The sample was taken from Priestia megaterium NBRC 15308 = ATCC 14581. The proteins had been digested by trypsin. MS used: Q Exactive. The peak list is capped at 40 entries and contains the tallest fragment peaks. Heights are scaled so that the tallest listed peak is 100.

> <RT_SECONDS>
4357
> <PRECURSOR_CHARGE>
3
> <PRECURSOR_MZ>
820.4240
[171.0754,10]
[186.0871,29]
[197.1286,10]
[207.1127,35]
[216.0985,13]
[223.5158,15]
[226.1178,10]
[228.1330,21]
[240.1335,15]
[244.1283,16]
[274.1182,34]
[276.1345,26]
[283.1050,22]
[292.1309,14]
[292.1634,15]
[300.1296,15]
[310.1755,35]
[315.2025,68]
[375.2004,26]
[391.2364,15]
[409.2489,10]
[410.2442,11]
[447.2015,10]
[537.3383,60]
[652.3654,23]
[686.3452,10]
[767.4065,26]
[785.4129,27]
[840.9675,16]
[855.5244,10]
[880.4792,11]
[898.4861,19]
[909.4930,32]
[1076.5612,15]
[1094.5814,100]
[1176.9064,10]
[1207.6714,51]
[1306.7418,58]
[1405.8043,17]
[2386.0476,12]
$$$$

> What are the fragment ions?
| m/z | ion |
|---|---|
| 310.1755 | y2 |
| 537.3383 | y4 |
| 652.3654 | y5 |
| 1094.5814 | y10 |
| 1207.6714 | y11 |
| 1306.7418 | y12 |
| 1405.8043 | y13 |
| 840.9675 | y15++ |
| 292.1309 | b3 |
| 292.1634 | y2-H2O |
| 391.2364 | y3-H2O |
| 274.1182 | b3-H2O |
| 186.0871 | internal-GQ |
| 216.0985 | internal-TN |
| 228.1330 | internal-QV |
| 244.1283 | internal-DK |
| 276.1345 | internal-QF |
| 300.1296 | internal-NGQ |
| 375.2004 | internal-FQV |
| 447.2015 | internal-NGQF |

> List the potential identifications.
GSFSTNGQFQVVIGQGTVDKVYK
Conf.: secure